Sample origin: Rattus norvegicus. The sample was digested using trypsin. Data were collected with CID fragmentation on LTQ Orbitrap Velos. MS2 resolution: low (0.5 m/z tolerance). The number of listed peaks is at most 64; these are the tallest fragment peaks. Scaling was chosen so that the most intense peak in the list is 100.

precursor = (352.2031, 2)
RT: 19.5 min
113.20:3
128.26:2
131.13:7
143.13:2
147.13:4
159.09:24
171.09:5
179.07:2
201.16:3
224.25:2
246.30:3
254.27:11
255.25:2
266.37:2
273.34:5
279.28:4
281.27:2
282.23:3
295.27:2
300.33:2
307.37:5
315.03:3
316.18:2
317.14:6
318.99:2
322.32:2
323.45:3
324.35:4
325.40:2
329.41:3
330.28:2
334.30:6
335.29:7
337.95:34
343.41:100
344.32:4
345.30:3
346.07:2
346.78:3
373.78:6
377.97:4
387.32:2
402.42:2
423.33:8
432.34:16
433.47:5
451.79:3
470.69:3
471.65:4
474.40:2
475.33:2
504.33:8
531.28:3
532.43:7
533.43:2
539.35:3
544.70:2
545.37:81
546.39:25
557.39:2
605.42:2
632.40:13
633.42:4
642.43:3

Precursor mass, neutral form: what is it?
First m/z − 1.00728, then × 2: 702.392 Da.

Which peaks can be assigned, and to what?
{"y1 +K": 147.13, "y2 +V": 246.30, "y4 +DA": 432.34, "y5 +I": 545.37, "y6 +S": 632.40, "b2 +AS": 159.09, "b6": 557.39, "b3-18": 254.27, "b6-18": 539.35, "a2": 131.13, "p-18^2": 343.41, "y4 iso1": 433.47, "y5 iso1": 546.39, "y6 iso1": 633.42}

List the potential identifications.
- ASIDAVK (0.98)

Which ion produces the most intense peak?
Peak m/z 343.41 -> p-18^2: the whole peptide after loss of water.